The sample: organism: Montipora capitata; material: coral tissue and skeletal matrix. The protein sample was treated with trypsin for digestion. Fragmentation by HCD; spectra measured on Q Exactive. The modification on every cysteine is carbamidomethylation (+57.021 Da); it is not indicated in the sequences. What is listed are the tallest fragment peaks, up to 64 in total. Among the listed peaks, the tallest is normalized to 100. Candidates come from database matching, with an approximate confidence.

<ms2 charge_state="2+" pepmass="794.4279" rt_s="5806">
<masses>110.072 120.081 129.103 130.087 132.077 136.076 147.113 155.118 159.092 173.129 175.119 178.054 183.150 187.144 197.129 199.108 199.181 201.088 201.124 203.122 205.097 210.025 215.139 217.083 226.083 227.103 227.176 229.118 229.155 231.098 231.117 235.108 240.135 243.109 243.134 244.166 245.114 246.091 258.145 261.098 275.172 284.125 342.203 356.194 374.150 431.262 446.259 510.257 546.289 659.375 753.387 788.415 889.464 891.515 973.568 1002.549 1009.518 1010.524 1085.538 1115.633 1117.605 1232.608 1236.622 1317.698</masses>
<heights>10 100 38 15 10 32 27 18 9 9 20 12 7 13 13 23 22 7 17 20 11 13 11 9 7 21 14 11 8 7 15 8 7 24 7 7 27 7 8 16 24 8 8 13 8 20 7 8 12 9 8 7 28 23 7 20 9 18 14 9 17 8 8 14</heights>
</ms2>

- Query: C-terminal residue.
  K (lysine).

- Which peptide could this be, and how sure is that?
  #1 VMNQLLTEIDGVGAK (firm, 99%)

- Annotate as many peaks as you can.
  129.103 (y1-H2O), 130.087 (y1-NH3), 147.113 (y1), 201.124 (y2-NH3), 203.122 (a2), 231.117 (b2), 258.145 (y3-NH3), 275.172 (y3), 356.194 (int. NQL), 374.150 (int. MNQ), 431.262 (y5), 546.289 (y6), 659.375 (y7), 788.415 (y8), 889.464 (y9), 1002.549 (y10), 1115.633 (y11)

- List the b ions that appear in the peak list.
  b2.

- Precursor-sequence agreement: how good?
  Calculated m/z 794.4242 implies an error of +4.7 ppm.